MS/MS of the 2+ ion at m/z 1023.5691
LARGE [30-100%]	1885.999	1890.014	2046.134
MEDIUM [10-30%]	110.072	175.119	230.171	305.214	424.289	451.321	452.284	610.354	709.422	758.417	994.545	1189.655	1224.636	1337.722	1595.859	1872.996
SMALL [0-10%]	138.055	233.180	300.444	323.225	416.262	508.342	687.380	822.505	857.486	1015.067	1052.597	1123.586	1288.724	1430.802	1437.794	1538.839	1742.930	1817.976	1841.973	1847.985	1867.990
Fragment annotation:
| m/z | ion |
|---|---|
| 2046.134 | parent |
| 994.545 | y10 |
| 1337.722 | y13 |
| 110.072 | immonium H |
| 452.284 | b1 |
| 1224.636 | y12 |
| 1189.655 | b8 |
| 610.354 | b3 |
| 305.214 | intact tag |
| 175.119 | y1 |
| 709.422 | b4 |
| 424.289 | a1 |
| 758.417 | y8 |
| 857.486 | y9 |
| 416.262 | y4 |
| 1288.724 | b9 |
| 1052.597 | b7 |
| 822.505 | b5 |
| 1123.586 | y11 |
| 1015.067 | parent-17^2 |
| 687.380 | y7 |
| 1430.802 | b11 |
Best match: [TMTpro]-FGTVLTEHVAAAELGAR [99%]
Modified residues: a TMTpro tag on the N-terminus
Precursor mass error: +0.3 ppm
Cleavages seen: 12 of 16
From protein: 5-hydroxymethyl-dUMP N-hydrolase (DNPH1, O43598)
Position in protein: 49-65

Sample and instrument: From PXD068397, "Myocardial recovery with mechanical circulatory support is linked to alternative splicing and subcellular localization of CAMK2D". Material from Homo sapiens was analysed. The proteins underwent trypsin digestion. Recorded on Q Exactive HF-X. Peaks come from MaxQuant's processed lists, in which most multiply charged fragments are given as 1+.